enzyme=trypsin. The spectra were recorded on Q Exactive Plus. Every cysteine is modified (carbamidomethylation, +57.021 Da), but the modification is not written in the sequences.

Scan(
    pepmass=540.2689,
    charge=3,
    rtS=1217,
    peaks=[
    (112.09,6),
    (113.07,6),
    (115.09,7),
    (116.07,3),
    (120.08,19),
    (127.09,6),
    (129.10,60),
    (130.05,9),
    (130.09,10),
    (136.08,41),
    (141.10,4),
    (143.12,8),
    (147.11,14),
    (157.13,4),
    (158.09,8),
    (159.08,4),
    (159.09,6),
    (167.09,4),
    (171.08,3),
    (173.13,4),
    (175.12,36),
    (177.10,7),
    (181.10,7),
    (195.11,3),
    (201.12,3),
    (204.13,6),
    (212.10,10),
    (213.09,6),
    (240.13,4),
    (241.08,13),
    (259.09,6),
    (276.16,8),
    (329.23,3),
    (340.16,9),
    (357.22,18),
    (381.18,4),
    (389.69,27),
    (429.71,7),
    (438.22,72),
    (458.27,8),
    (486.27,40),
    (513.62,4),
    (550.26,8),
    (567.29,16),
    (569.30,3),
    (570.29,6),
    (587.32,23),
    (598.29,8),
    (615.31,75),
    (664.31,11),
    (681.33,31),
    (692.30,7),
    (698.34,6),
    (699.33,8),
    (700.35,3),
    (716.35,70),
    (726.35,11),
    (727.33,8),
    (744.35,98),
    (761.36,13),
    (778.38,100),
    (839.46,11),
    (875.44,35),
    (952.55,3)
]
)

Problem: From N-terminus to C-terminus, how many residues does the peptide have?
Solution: A total of 13 residues.

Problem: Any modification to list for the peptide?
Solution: No modification to report.

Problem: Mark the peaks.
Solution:
  175.12 y1
  276.16 y2
  567.29 y4
  681.33 y5
  778.38 y6
  389.69 y6 2+
  875.44 y7
  438.22 y7 2+
  357.22 b3
  486.27 b4
  615.31 b5
  744.35 b6
  158.09 y1-NH3
  550.26 y4-NH3
  664.31 y5-NH3
  761.36 y6-NH3
  381.18 y6-NH3 2+
  429.71 y7-NH3 2+
  598.29 b5-NH3
  726.35 b6-H2O
  329.23 a3
  458.27 a4
  587.32 a5
  716.35 a6
  173.13 int(SL-CO)
  195.11 int(PP)
  201.12 int(SL)
  212.10 int(PN)
  241.08 int(EE-H2O)
  259.09 int(EE)
  340.16 int(PNQ)
  112.09 immonium R-NH3
  136.08 immonium Y

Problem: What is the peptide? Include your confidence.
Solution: RSLEEEPPNQYTR (prob. 90%)

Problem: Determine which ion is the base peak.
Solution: m/z 778.38: y6, the last 6 residues (PNQYTR), charge 1+.

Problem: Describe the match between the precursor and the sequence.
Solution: The calculated m/z comes out at 540.2655, for an error of +6.3 ppm.